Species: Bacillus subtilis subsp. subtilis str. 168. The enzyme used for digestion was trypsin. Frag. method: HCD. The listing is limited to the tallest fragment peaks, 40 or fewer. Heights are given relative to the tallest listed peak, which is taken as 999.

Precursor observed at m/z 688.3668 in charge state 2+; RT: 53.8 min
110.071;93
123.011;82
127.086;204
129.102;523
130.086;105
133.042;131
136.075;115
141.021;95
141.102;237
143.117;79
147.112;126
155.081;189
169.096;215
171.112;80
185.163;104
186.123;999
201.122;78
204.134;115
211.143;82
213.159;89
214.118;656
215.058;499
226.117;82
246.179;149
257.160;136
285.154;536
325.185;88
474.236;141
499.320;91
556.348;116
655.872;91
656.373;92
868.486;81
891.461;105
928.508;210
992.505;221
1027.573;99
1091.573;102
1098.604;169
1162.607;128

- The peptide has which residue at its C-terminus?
  Valine, V.

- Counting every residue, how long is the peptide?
  Its length is 14 residues.

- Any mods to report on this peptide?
  Yes, namely oxidation on M8.

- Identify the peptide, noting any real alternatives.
  #1 NVAVTSTM(+15.99)GPGVKV (99%)

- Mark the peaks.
  127.086 (internal GP-CO) | 143.117 (internal VA-CO) | 155.081 (internal GP) | 171.112 (internal VA) | 186.123 (a2+) | 201.122 (internal VT) | 214.118 (b2+) | 246.179 (y2+) | 257.160 (a3+) | 285.154 (b3+) | 499.320 (y5+) | 556.348 (y6+) | 891.461 (y9+) | 928.508 (y10-CH4SO+) | 992.505 (y10+) | 1027.573 (y11-CH4SO+) | 1091.573 (y11+) | 1098.604 (y12-CH4SO+) | 1162.607 (y12+)

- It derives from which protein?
  Large ribosomal subunit protein uL1 (rplA, Q06797), residues 211 to 224.

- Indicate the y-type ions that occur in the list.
  y2, y5, y6, y9, y10, y11 and y12.